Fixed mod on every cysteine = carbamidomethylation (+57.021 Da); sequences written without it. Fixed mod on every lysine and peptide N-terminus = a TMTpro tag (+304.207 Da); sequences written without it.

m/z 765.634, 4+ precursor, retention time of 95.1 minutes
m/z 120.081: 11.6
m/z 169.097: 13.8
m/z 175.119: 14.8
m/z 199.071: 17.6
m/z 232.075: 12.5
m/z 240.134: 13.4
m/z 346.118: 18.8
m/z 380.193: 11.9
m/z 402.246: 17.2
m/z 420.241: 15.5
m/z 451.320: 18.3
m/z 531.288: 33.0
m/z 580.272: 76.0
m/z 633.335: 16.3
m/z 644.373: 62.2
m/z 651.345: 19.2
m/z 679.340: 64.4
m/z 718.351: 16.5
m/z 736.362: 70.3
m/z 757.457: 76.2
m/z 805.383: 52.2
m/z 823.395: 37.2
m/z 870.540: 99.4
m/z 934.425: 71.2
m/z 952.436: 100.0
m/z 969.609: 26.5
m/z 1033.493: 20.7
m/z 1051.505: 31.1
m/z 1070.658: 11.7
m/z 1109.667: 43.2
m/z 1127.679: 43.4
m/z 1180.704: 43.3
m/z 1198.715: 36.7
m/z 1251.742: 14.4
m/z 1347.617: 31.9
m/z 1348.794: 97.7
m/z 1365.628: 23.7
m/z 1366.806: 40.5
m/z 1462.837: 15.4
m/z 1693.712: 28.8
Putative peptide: DCVGSEVENACAN(-nh3)PAAGTVILLENLR (medium, 65%); alternatively DCVGSEVEN(-nh3)ACANPAAGTVILLENLR (very low, 5%)
Localization is not certain.
Precursor neutral mass: 3058.507 Da
Fragment ions for the first candidate:
m/z 120.081: 11.6 = n/a
m/z 169.097: 13.8 = internal-PA
m/z 175.119: 14.8 = y1
m/z 199.071: 17.6 = n/a
m/z 232.075: 12.5 = internal-AC
m/z 240.134: 13.4 = internal-PAA
m/z 346.118: 18.8 = internal-NAC
m/z 380.193: 11.9 = n/a
m/z 402.246: 17.2 = y3
m/z 420.241: 15.5 = b1
m/z 451.320: 18.3 = n/a
m/z 531.288: 33.0 = y4
m/z 580.272: 76.0 = b2
m/z 633.335: 16.3 = n/a
m/z 644.373: 62.2 = y5
m/z 651.345: 19.2 = a3
m/z 679.340: 64.4 = b3
m/z 718.351: 16.5 = b4-H2O
m/z 736.362: 70.3 = b4
m/z 757.457: 76.2 = y6
m/z 805.383: 52.2 = b5-H2O
m/z 823.395: 37.2 = b5
m/z 870.540: 99.4 = y7
m/z 934.425: 71.2 = b6-H2O
m/z 952.436: 100.0 = b6
m/z 969.609: 26.5 = y8
m/z 1033.493: 20.7 = b7-H2O
m/z 1051.505: 31.1 = b7
m/z 1070.658: 11.7 = y9
m/z 1109.667: 43.2 = y10-H2O
m/z 1127.679: 43.4 = y10
m/z 1180.704: 43.3 = y11-H2O
m/z 1198.715: 36.7 = y11
m/z 1251.742: 14.4 = y12-H2O
m/z 1347.617: 31.9 = b10-H2O
m/z 1348.794: 97.7 = y13-H2O
m/z 1365.628: 23.7 = b10
m/z 1366.806: 40.5 = y13
m/z 1462.837: 15.4 = n/a
m/z 1693.712: 28.8 = b13

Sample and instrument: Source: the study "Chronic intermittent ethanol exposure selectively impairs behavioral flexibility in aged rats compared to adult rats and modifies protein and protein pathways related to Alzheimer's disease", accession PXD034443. This one is from Rattus norvegicus. Sample details: material: hippocampus; time: aged (70 weeks old at start); tmt mix: ethanol gavage and water gavage rats; fraction: 19. Peptides were generated by digestion with trypsin. Spectra from Q Exactive HF.